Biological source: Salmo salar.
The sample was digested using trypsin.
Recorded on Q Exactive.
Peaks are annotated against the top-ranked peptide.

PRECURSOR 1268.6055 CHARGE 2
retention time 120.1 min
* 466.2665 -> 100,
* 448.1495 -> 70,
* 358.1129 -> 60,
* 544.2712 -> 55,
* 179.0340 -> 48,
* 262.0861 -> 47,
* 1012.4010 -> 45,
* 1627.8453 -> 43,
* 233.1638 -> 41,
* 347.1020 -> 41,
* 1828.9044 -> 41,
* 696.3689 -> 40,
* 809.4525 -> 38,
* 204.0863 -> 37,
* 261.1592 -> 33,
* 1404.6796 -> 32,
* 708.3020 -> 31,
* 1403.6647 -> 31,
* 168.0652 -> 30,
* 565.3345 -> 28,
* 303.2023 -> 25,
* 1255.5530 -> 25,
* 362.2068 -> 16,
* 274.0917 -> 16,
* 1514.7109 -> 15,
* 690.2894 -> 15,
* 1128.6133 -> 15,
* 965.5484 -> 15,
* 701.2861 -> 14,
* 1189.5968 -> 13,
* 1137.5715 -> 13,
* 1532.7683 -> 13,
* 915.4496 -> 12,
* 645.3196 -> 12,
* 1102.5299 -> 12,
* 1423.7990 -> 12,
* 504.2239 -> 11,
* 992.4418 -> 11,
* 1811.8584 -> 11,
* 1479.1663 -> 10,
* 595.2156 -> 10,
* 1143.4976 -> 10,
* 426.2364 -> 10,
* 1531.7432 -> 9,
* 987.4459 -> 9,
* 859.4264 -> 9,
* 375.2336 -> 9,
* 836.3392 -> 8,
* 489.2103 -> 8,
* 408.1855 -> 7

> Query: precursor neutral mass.
Take the m/z, subtract 1.00728, multiply what remains by 2, and you get 2535.196 Da.

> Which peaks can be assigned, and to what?
* 233.16 = a2
* 261.16 = b2
* 262.09 = int TC(+57.02)
* 303.20 = y3
* 347.10 = int C(+57.02)AD
* 362.21 = b3
* 426.24 = int PSLQ
* 448.15 = int TC(+57.02)AD
* 466.27 = y4
* 489.21 = int SLQC(+57.02)
* 504.22 = b4-18
* 565.33 = y5
* 690.29 = b6-18
* 696.37 = y6
* 708.30 = b6
* 809.45 = y7
* 965.55 = y9
* 1128.61 = y10
* 1403.66 = y12
* 1404.68 = y12 13C
* 1514.71 = y13-17
* 1531.74 = y13
* 1811.86 = y16-17
* 1828.90 = y16

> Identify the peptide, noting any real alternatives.
FLTC(+57.02)ADPSLQC(+57.02)DYGVIMVYGVK (confidence 99%)